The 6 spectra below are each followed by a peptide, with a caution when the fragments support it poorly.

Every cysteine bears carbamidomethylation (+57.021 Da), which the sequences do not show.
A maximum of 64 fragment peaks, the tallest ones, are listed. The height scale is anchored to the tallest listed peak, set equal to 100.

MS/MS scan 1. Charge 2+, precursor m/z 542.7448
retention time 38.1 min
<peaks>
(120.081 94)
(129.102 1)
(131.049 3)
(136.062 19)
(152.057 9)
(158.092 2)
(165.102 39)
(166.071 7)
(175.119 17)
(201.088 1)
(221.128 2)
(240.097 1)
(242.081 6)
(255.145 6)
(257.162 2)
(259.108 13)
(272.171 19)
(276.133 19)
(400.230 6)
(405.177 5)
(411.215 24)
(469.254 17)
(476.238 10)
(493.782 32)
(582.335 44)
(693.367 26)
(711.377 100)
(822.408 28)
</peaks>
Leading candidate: FQELS(+79.97)QPR, 99%
Chemical formula: C44H70N13O17P | Precursor error: +0.0 ppm | Share of listed intensity explained: 62% | Bond coverage: 5 of 7 | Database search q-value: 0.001
Annotated peaks:
- y1+, 175.119
- y2+, 272.171
- y3+, 400.230
- b2+, 276.133
- b3+, 405.177
- y1-NH3+, 158.092
- y2-NH3+, 255.145
- y4-H3PO4+, 469.254
- y5-H3PO4+, 582.335
- y6-H3PO4+, 711.377
- b2-NH3+, 259.108
- immonium F, 120.081

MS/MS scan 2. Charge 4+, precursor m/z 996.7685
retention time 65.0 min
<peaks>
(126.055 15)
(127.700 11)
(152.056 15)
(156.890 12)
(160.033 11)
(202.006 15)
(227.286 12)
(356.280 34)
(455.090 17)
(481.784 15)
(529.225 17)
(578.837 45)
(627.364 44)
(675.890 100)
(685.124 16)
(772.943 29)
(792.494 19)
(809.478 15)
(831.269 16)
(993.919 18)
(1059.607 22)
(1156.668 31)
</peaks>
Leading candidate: ALEQQAST(+79.97)PPPPPPPPLLPGSSAEPPPPPPPPPLPSVGAK, 30% / ALEQQAS(+79.97)TPPPPPPPPLLPGSSAEPPPPPPPPPLPSVGAK, 10% / ALEQQASTPPPPPPPPLLPGSS(+79.97)AEPPPPPPPPPLPSVGAK, 5% / ALEQQASTPPPPPPPPLLPGS(+79.97)SAEPPPPPPPPPLPSVGAK, 5%
Localization is not certain.
Annotated peaks under the best match:
- y10++, 481.784
- y11+, 1059.607
- y12+, 1156.668
- y12++, 578.837
- y13++, 627.364
- y14++, 675.890
- y16++, 772.943
- PGSSAE internal, 529.225

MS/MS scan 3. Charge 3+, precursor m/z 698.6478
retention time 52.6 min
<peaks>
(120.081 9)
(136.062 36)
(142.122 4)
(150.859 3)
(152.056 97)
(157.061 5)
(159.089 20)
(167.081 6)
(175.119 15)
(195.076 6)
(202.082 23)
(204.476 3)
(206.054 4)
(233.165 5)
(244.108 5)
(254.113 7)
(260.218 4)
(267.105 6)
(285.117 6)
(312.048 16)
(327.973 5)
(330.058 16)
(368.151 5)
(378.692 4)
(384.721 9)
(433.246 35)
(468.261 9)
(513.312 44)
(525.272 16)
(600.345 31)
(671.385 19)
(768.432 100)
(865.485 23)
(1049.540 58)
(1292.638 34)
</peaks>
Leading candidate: NSTGGTSVGWDS(+79.97)PPASPLQR, 90%
Chemical formula: C85H133N26O34P | Precursor error: +0.0 ppm | Share of listed intensity explained: 61% | Bond coverage: 7 of 19
Annotated peaks:
- y1+, 175.119
- y4+, 513.312
- y5+, 600.345
- y6+, 671.385
- y7+, 768.432
- y7++, 384.721
- y8+, 865.485
- y8++, 433.246
- b2+, 202.082
- y10-H3PO4+, 1049.540
- y10-H3PO4++, 525.272
- y12-H3PO4+, 1292.638
- b3-H2O+, 285.117
- GW internal, 244.108

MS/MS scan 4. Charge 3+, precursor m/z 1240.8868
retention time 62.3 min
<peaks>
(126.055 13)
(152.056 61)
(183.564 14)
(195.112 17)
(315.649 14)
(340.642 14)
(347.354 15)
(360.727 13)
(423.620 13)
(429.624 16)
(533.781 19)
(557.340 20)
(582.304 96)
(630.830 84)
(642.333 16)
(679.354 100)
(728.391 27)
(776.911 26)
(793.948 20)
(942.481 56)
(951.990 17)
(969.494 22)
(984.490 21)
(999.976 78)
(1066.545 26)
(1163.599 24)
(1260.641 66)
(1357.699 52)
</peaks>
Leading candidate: TLGSQSFNTSDSAMLT(+79.97)PPSS(+79.97)PPPPPPPGEEPATLR, 10% / T(+79.97)LGSQSFNTSDSAMLTPPSS(+79.97)PPPPPPPGEEPATLR, 5% / TLGS(+79.97)QSFNTSDSAMLTPPSS(+79.97)PPPPPPPGEEPATLR, 5% / TLGSQS(+79.97)FNTSDSAMLTPPSS(+79.97)PPPPPPPGEEPATLR, 5%
Localization is not certain.
Annotated peaks under the best match:
- y5+, 557.340
- y9+, 969.494
- y10+, 1066.545
- y10++, 533.781
- y11+, 1163.599
- y11++, 582.304
- y12+, 1260.641
- y12++, 630.830
- y13+, 1357.699
- y13++, 679.354
- PP internal, 195.112

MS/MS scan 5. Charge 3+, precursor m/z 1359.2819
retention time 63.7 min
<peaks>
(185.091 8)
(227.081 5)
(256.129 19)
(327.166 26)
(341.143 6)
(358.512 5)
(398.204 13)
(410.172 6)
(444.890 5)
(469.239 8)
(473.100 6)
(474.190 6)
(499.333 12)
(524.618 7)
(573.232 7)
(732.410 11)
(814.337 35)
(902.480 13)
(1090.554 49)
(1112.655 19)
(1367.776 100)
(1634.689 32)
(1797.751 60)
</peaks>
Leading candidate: RTFQQIQEEEDDDYPGSYS(+79.97)PQDPSAGPLLTEELIK, 40% / RTFQQIQEEEDDDYPGS(+79.97)YSPQDPSAGPLLTEELIK, 10% / RTFQQIQEEEDDDYPGSY(+79.97)SPQDPSAGPLLTEELIK, 5%
Localization is not certain.
Annotated peaks under the best match:
- y6+, 732.410
- y10+, 1112.655
- y13+, 1367.776
- b7+, 902.480
- b13+, 1634.689
- b14+, 1797.751
- PS internal, 185.091
- PSA internal, 256.129
- PQD internal, 341.143

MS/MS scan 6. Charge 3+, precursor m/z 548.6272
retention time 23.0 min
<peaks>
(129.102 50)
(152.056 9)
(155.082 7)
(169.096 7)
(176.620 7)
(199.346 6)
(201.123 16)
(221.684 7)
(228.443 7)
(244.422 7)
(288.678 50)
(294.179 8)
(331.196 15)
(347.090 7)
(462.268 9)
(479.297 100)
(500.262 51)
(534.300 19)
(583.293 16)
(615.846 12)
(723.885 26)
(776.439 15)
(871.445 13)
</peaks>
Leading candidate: KGPPVPPPPKHT(+79.97)PSK, 85%
Chemical formula: C73H119N20O21P | Precursor error: +0.1 ppm | Share of listed intensity explained: 64% | Bond coverage: 3 of 14 | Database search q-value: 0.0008
Annotated peaks:
- y3+, 331.196
- y10++, 583.293
- b5+, 479.297
- b6++, 288.678
- y1-H2O+, 129.102
- y7-H3PO4+, 776.439
- y10-H3PO4++, 534.300
- b2-NH3+, 169.096
- b5-NH3+, 462.268
- GP internal, 155.082
- PPV internal, 294.179

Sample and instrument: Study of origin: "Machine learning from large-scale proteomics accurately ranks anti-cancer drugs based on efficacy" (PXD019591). The material is from Homo sapiens. Urea lysis, trypsin digestion, Oasis HLB desalting, TiO2 phosphopeptide enrichment; LC-MS/MS on Dionex UltiMate 3000 with Q Exactive Plus, 60 min gradient, data-dependent HCD acquisition. The proteins underwent trypsin digestion. Instrument used: Q Exactive Plus.